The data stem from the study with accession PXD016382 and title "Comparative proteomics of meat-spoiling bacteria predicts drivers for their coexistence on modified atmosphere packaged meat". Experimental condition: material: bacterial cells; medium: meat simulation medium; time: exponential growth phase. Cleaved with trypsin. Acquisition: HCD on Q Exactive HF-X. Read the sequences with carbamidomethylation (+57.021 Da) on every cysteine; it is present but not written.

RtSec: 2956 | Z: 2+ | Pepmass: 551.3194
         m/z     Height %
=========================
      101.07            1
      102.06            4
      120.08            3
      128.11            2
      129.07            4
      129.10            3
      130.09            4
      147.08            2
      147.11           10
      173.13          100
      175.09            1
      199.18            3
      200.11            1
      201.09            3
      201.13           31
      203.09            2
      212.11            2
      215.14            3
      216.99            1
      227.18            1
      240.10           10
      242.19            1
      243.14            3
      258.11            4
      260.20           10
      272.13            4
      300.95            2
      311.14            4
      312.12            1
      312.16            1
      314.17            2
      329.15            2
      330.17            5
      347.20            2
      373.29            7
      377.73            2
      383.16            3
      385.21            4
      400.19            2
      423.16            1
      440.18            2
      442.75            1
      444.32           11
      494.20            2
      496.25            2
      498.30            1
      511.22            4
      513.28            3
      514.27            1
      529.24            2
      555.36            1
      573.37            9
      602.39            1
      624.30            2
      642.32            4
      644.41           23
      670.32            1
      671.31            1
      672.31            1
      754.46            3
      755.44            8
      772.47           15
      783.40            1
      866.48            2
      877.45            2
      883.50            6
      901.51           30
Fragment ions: 173.13 is a2, 201.13 is b2, 901.51 is y8, 644.41 is y6, 772.47 is y7, 444.32 is y4, 240.10 is EQ-18 internal, 147.11 is y1, 260.20 is y2, 573.37 is y5, 755.44 is y7-17, 373.29 is y3, 883.50 is y8-18, 330.17 is b3, 102.06 is immonium E, 385.21 is AEAL internal, 272.13 is AEA internal, 258.11 is EQ internal, 130.09 is y1-17, 311.14 is EQA-18 internal, 201.09 is AE internal, 129.10 is y1-18, 243.14 is LE internal, 754.46 is y7-18, 199.18 is LL-28 internal, 215.14 is LE-28 internal, 314.17 is EAL internal, 400.19 is QAEA internal, 377.73 is y7-18(2+), 329.15 is EQA internal, 101.07 is immonium Q, 227.18 is LL internal, 555.36 is y5-18, 442.75 is y8-17(2+), 312.16 is b3-18, 242.19 is y2-18, 200.11 is QA internal
Suggested sequence: SLEQAEALLK
Confidence in the match: very strong
Modifications: none
Formula: C48H84N12O17
Intensity explained: 85%
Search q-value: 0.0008
Protein match: Peptidase U32 (yrrN, A0A1D2L7X8)
Location: 10-19
Species: Brochothrix thermosphacta
Residues whose order the peaks leave open: S1-L2